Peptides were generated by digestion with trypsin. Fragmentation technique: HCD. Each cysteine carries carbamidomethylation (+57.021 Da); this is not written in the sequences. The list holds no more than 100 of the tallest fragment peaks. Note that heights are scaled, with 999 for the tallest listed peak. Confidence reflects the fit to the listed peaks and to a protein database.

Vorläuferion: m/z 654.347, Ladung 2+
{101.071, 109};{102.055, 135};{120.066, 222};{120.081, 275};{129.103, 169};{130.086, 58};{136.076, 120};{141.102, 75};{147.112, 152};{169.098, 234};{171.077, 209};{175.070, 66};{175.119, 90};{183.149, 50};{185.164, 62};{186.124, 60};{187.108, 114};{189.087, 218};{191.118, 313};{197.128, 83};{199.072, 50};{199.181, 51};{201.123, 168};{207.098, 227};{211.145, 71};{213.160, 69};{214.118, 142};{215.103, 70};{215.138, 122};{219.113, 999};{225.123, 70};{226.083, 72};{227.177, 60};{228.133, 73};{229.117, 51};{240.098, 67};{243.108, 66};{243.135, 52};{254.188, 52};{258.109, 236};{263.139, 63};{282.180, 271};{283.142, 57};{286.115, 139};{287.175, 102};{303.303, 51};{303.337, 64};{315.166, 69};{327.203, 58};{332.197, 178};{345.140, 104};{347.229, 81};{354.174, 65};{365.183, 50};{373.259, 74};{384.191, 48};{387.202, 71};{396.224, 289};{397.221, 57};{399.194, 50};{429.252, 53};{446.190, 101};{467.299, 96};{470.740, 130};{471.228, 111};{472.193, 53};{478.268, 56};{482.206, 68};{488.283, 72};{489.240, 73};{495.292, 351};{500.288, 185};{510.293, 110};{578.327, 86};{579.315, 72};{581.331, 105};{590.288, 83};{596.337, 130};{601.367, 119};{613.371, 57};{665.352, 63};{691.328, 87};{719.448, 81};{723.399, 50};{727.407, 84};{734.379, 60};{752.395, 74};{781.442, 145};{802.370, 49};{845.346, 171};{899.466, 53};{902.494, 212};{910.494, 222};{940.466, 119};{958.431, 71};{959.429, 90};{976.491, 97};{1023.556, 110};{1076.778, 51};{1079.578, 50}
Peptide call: FAIPAINVTSSST (confidence 99%)
Modified residues: none
Matched intensity: 39%
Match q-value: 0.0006
Protein match: Fructose-bisphosphate aldolase (FBA1, Q9URB4)
Residues: 30-42
Stretches of unproven order: F1-A2, T9-S11
Marked peaks:
- 120.066: y1
- 207.098: y2
- 482.206: y5
- 976.491: y10
- 219.113: b2
- 332.197: b3
- 429.252: b4
- 500.288: b5
- 613.371: b6
- 727.407: b7
- 102.055: y1-H2O
- 189.087: y2-H2O
- 910.494: b9-NH3
- 191.118: a2
- 282.180: internal AIP
- 315.166: internal NVT
- 327.203: internal INV
- 396.224: internal PAIN
- 495.292: internal PAINV
- 596.337: internal PAINVT
- 120.081: F immonium